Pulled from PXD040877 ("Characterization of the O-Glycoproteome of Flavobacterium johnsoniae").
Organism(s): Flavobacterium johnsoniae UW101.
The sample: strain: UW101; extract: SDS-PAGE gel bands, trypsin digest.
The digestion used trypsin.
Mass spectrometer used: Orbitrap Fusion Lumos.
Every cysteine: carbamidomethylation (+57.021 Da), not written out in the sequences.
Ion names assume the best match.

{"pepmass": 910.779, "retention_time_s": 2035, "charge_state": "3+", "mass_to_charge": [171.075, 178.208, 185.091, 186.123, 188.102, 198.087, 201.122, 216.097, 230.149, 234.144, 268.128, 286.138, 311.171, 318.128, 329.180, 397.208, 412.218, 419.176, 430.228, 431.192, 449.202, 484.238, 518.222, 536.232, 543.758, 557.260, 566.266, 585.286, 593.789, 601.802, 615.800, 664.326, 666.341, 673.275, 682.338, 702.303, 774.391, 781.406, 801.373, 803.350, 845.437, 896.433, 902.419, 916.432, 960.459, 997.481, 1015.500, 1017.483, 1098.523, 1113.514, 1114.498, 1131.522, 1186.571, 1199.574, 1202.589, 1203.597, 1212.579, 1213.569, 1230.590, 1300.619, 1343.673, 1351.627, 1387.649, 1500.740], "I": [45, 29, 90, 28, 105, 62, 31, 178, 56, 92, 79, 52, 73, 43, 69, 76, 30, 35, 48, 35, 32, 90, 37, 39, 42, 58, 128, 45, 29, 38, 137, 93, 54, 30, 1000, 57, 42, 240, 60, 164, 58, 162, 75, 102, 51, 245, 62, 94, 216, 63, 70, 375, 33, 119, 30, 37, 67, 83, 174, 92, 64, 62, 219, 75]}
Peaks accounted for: no assignments
Suggested sequence: none found